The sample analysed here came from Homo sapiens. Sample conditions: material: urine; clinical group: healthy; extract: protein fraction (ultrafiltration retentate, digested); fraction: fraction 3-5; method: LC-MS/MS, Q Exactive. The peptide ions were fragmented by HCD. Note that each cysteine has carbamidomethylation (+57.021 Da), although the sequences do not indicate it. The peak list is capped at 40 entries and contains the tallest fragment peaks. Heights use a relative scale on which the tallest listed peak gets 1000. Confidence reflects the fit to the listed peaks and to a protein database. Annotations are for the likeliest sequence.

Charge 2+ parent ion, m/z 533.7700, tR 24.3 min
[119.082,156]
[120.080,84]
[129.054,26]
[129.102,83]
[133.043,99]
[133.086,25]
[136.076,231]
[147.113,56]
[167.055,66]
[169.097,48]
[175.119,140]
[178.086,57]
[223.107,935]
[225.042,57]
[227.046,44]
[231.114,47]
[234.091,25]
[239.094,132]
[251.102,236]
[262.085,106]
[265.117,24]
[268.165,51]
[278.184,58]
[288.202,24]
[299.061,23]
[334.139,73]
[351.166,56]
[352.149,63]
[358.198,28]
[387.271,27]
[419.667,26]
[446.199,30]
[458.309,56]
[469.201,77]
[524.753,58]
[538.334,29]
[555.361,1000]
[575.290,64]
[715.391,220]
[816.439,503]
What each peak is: 175.12 -> y1 +R, 288.20 -> y2 +L, 387.27 -> y3 +V, 458.31 -> y4 +A, 555.36 -> y5 +P, 278.18 -> y5^2, 715.39 -> y6 +C, 358.20 -> y6^2, 816.44 -> y7 +T, 251.10 -> b2 +SY, 352.15 -> b3 +T, 538.33 -> y5-NH3, 334.14 -> b3-H2O, 223.11 -> a2, 169.10 -> PA internal, 234.09 -> TC-CO internal, 262.09 -> TC internal, 265.12 -> YT internal, 268.17 -> PAV internal, 133.04 -> imm. C(cam), 136.08 -> imm. Y
Leading candidate: SYTCPAVLR - very strong, 99%
Modifications: only the fixed ones
Chemical formula: C46H75N13O14S
Mass error: -2.1 ppm
Bonds covered: 7 of 8
Protein: Ephrin type-B receptor 6 (EPHB6, O15197)
Stretches of unproven order: S1-Y2